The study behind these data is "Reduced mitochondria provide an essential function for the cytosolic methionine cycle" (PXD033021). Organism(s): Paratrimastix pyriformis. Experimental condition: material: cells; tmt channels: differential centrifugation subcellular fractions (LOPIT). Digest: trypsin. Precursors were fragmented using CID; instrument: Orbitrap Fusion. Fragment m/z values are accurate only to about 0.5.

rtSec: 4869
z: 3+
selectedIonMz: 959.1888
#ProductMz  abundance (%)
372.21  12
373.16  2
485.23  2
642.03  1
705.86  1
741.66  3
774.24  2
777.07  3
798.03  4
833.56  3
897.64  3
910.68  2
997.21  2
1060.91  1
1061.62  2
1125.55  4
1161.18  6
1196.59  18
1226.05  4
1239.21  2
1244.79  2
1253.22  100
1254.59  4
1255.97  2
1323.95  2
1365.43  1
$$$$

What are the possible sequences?
[+229.1629]-AHLPQHAVAQQAALQQAQQAALPQQ, probability 0.99

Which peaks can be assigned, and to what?
- 372.21: y3+
- 373.16: y3+ isotope
- 741.66: b12++
- 777.07: b13++
- 798.03: b21+++
- 833.56: b14++
- 897.64: b15++
- 1125.55: b19++
- 1196.59: b21++